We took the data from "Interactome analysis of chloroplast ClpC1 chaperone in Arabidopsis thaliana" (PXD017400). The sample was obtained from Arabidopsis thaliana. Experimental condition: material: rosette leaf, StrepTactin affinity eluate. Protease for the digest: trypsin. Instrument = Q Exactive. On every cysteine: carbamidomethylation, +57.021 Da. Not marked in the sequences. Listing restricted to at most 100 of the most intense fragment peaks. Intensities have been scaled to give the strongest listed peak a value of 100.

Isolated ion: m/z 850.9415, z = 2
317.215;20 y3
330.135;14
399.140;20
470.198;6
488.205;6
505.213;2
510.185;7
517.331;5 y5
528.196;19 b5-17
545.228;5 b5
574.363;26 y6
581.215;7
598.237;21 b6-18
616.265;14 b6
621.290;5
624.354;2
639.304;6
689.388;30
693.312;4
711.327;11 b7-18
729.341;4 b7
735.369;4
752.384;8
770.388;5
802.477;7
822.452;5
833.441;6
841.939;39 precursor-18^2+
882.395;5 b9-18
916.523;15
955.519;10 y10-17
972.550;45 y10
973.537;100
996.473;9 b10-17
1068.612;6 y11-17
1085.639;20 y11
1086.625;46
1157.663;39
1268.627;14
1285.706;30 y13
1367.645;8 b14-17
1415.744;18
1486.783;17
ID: QSAEEAIGNLNGTVIGK, fairly confident, 90%
Modified residues: none | Calculated monoisotopic mass: 1699.8741 Da | Error: -3.3 ppm | Bonds covered: 7 of 16 | Order taken from the database: Q1-E4, G8-N11, T13-V14, I15-K17